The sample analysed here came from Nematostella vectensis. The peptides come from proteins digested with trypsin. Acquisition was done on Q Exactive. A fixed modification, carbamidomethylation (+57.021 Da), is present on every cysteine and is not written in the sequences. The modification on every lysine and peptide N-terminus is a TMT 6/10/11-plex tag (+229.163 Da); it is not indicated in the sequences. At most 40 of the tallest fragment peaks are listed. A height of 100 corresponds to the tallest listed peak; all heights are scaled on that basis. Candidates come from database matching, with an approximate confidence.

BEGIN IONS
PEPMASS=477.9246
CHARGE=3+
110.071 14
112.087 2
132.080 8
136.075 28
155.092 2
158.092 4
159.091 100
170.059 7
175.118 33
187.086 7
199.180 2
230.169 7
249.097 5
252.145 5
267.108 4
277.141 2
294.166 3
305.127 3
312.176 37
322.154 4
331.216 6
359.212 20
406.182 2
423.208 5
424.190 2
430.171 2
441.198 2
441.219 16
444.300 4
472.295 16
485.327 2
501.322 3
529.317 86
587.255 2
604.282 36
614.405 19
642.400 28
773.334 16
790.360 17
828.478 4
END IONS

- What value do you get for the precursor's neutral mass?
  Evaluating 3 × (m/z − 1.00728) gives 1430.752 Da.

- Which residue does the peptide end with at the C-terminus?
  R, that is, arginine.

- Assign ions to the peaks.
  imm(H) 110.071, imm(R-17) 112.087, imm(Y) 136.075, y1-17 158.092, imm(W) 159.091, y1 175.118, intact tag 230.169, EH-18 internal 249.097, EH internal 267.108, y2-18 294.166, y2 312.176, a1 331.216, b1 359.212, y3-18 423.208, y3-17 424.190, YEH internal 430.171, y3 441.219, a2 444.300, b2 472.295, a3 501.322, b3 529.317, y4-17 587.255, y4 604.282, a4 614.405, b4 642.400, y5-17 773.334, y5 790.360, b5 828.478

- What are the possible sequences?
  ELGIWYEHR
Match confidence: 99%

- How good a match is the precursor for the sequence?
  The expected m/z is 477.9243, making the error +0.7 ppm.